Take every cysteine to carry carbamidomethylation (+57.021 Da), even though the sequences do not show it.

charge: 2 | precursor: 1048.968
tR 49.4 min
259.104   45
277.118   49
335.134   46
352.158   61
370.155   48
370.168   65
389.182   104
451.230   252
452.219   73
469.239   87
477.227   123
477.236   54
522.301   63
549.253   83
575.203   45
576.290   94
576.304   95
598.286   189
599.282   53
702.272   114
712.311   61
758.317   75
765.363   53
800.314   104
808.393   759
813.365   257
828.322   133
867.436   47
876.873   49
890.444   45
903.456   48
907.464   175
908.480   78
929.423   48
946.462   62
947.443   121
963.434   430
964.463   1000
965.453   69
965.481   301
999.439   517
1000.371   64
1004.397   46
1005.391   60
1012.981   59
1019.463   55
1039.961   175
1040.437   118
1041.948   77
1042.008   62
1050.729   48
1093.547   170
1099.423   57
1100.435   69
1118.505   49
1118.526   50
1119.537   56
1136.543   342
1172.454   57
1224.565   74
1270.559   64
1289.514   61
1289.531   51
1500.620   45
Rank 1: GNPTVECDMWVGDNTFVR
Certainty: 0.99
Calculated mass: 2095.9092 Da
Backbone bonds with an ion: 10 of 17
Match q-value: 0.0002
Protein: Enolase (eno, A0ABY6HQ76)
Residues: 18-35
Neutral mass: 2095.921 Da
Matched peaks: b4-H2O 352.158, b4 370.168, b5-H2O 451.230, b5-NH3 452.219, b5 469.239, y4 522.301, b6 598.286, b7 758.317, y7 808.393, y8-NH3 890.444, y8 907.464, y16++ 963.434, b9 1004.397, precursor-H2O++ 1039.961, precursor-NH3++ 1040.437, y9 1093.547, b10-H2O 1172.454, y10 1224.565, b11 1289.531

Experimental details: Sampled organism(s): Candidatus Lokiarchaeum ossiferum. Sample details: material: formaldehyde-crosslinked cell lysate; treatment: IgG beads (control); extract: immunoprecipitation, on-bead digest. Digest: trypsin. The experiment used timsTOF HT as its mass spectrometer.